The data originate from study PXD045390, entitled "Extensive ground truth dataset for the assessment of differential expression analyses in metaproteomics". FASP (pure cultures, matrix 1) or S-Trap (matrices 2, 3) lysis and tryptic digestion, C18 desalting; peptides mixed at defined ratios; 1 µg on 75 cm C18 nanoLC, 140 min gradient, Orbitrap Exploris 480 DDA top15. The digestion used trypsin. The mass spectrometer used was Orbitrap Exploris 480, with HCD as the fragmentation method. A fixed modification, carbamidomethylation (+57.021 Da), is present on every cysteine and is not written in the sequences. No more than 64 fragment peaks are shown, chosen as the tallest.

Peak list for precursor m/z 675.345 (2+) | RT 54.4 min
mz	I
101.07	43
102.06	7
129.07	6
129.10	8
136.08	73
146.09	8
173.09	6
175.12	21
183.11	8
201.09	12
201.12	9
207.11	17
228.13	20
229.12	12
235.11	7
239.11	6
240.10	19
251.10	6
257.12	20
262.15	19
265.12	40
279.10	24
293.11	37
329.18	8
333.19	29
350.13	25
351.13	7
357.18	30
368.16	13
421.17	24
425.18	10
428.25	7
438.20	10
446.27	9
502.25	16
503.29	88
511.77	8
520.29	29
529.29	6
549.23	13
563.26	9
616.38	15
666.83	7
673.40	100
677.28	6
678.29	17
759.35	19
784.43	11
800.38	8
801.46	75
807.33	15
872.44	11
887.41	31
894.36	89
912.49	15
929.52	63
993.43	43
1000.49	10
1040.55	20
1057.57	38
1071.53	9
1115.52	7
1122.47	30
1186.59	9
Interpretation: YEQQQGIGLASR
Conf.: very high
Mods: none; Elemental formula: C57H92N18O20; Stretches of unproven order: Y1-E2
Annotated peaks: 175.12 y1, 262.15 y2, 333.19 y3, 446.27 y4, 503.29 y5, 616.38 y6, 673.40 y7, 801.46 y8, 929.52 y9, 1057.57 y10, 529.29 y10^2, 293.11 b2, 421.17 b3, 549.23 b4, 677.28 b5, 784.43 y8-NH3, 912.49 y9-NH3, 1040.55 y10-NH3, 520.29 y10-H2O^2, 265.12 a2, 666.83 p-NH3^2, 257.12 internal-QQ, 329.18 internal-GLAS, 101.07 imm. Q, 102.06 imm. E, 136.08 imm. Y
Likely co-fragmented peptide: AGVEVSEDEMQR [z=2] - 129.07 b2, 228.13 b3, 357.18 b4, 563.26 y4, 678.29 y5, 807.33 y6, 894.36 y7, 993.43 y8, 1122.47 y9